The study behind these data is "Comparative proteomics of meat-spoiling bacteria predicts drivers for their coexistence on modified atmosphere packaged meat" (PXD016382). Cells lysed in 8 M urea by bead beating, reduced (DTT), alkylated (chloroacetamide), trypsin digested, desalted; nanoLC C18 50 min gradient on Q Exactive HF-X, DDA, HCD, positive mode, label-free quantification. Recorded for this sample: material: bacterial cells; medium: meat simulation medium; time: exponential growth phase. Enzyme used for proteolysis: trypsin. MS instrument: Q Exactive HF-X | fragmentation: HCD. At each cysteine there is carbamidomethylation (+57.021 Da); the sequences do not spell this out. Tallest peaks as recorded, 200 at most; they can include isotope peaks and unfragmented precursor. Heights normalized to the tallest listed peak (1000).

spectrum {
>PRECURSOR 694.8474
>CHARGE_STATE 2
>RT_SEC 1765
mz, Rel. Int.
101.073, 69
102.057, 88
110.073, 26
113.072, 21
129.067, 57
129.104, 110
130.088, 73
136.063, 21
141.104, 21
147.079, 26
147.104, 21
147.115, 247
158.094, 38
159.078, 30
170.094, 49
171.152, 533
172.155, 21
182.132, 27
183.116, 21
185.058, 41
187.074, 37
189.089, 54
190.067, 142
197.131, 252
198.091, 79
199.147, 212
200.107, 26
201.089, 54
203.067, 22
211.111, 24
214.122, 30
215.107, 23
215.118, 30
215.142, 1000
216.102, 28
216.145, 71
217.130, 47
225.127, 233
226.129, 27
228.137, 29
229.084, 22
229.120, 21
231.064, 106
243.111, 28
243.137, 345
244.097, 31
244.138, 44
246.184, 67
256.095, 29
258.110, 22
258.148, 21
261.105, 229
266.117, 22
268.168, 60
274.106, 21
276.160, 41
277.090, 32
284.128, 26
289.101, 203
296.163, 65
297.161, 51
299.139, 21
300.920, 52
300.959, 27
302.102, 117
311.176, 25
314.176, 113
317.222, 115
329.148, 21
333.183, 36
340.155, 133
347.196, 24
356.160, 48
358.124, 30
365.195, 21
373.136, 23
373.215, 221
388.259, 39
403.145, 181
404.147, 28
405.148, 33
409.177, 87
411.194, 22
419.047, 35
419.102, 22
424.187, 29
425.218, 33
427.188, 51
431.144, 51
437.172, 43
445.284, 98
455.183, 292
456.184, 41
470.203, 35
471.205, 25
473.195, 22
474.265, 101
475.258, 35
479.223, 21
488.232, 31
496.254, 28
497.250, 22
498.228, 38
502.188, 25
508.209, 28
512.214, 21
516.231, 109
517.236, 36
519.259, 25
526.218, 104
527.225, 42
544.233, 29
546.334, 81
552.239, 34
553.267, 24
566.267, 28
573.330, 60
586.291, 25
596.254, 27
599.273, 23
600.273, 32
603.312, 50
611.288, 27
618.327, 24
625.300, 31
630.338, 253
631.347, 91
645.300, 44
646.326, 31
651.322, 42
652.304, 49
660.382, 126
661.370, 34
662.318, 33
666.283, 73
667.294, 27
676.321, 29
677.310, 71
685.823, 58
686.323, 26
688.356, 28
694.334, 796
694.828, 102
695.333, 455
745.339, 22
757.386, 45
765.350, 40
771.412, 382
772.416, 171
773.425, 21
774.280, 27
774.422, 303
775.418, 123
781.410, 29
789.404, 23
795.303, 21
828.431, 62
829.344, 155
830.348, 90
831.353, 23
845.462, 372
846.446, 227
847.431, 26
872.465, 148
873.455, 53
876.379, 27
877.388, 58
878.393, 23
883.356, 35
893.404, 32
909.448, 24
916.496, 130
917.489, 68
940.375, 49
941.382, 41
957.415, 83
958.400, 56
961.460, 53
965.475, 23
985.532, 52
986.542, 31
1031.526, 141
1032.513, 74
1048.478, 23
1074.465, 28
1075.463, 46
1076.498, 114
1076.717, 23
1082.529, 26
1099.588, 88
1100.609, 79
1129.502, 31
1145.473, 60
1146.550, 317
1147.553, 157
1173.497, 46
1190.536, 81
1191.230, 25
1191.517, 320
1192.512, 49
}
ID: VVDNDGTDVTPEK
Probability correct: 90%
Other contenders: none
PTMs: none
Mass error: +24.1 ppm
Share of listed intensity explained: 15%
Cleavages seen: 11 of 12
Protein's organism: Carnobacterium divergens
Neutral mass: 1387.680 Da
Peak assignments:
171.152  a2+
147.115  y1+
373.215  y3+
199.147  b2+
314.176  b3+
129.104  y1-H2O+
526.218  b5-NH3+
474.265  y4+
102.057  imm(E)
1190.536  y11+
130.088  y1-NH3+
296.163  b3-H2O+
828.431  y8-H2O+
573.330  y5+
961.460  y9+
1173.497  y11-NH3+
645.300  y12++
527.225  b5-NH3+ 13C
276.160  y2+
600.273  b6+
688.356  y6+
789.404  y7+
411.194  b4-NH3+
172.155  a2+ 13C
258.148  y2-H2O+